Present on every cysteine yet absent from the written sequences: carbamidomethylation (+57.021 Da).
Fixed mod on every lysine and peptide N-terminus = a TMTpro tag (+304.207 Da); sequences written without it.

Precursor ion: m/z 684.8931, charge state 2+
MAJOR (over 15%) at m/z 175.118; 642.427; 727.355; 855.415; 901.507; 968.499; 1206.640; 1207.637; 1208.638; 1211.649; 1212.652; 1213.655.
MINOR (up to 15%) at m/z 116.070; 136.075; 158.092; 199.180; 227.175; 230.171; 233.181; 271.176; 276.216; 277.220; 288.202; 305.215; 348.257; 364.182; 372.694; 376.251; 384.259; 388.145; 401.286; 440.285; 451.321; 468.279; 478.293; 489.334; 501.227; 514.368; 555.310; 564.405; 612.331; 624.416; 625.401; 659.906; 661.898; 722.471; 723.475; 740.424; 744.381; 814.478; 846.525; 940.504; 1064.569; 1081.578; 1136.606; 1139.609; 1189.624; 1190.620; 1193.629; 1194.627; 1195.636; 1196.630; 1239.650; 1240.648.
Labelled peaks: 175.12 [y1], 288.20 [y2], 401.29 [y3], 514.37 [y4], 642.43 [y5], 814.48 [y7], 901.51 [y8], 468.28 [b1], 555.31 [b2], 612.33 [b3], 727.36 [b4], 855.42 [b5], 968.50 [b6], 1081.58 [b7], 158.09 [y1-17], 271.18 [y2-17], 384.26 [y3-17], 625.40 [y5-17], 740.42 [y6-17], 440.29 [a1], 940.50 [a6], 388.15 [SGDQ internal], 136.08 [Imm-Y], 305.22 [whole tag]
Ranked matches:
1. YSGDQILIR [secure, 99%]
PTMs: only the fixed ones | Error: -1.2 ppm | Matched intensity: 40% | Observed mass: 1367.772 Da

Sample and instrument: The biological material was derived from Homo sapiens. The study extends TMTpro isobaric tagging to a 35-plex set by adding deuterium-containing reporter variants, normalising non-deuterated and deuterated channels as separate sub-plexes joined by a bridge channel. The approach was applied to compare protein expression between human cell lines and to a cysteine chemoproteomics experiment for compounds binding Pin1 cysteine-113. Experimental condition: material: cells. The protease here was trypsin. Fragmentation used: HCD.